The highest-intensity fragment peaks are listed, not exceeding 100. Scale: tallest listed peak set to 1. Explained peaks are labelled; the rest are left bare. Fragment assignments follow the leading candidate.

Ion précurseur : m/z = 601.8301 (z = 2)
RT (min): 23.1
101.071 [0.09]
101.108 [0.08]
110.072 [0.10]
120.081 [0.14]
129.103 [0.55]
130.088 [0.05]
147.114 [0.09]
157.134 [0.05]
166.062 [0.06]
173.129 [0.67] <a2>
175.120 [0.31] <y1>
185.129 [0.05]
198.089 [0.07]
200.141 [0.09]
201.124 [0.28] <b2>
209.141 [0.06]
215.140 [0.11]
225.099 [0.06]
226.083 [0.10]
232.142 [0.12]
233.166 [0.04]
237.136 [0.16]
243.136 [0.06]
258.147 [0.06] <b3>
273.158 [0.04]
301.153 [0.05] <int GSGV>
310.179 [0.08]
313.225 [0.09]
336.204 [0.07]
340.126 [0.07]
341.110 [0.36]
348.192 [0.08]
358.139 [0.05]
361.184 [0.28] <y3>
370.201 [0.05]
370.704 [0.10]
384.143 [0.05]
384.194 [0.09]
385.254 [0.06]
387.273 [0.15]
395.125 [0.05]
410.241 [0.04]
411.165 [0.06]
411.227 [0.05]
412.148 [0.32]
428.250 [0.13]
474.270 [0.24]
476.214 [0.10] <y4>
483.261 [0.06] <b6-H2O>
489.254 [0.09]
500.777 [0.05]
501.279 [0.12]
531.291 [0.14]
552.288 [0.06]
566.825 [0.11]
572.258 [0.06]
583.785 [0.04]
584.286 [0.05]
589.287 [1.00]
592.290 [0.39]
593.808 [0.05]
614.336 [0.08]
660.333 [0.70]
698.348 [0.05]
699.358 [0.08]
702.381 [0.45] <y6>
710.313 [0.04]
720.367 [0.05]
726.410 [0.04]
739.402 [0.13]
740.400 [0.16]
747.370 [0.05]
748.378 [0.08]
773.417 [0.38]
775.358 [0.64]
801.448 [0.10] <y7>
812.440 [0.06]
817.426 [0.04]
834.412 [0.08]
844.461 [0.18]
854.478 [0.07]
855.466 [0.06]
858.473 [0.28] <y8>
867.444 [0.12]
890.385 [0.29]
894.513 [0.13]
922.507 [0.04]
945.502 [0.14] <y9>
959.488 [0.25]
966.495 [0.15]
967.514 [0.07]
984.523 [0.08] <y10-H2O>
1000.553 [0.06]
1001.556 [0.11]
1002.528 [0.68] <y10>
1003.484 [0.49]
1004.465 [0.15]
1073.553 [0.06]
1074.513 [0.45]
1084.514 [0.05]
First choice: SLGSGVIIDGER (0.90)
Mods: none
Formula: C50H87N15O19
Monoisotopic mass: 1201.6303 Da
Mass error: +12.8 ppm
Share of listed intensity explained: 23%
Taxon: Nitratidesulfovibrio vulgaris
Precursor neutral mass: 1201.646 Da
Residues the ladder does not order: S1-L2, G10-E11
Probably mixed in: KALDWPGMER, charge 2, m/z 601.80; its peaks: b2 200.141, b3 313.225, b4 428.250, b5 614.336, y6 775.358, y7 890.385, y9 1074.513

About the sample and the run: Organisms in this study: Nitratidesulfovibrio vulgaris str. Hildenborough and Methanococcus maripaludis S2. Experimental condition: material: whole cells; medium: CCMA medium, anaerobic, 37 °C; time: stationary phase. Proteins were digested with trypsin. MS2 spectra: HCD, acquired on Orbitrap Exploris 480.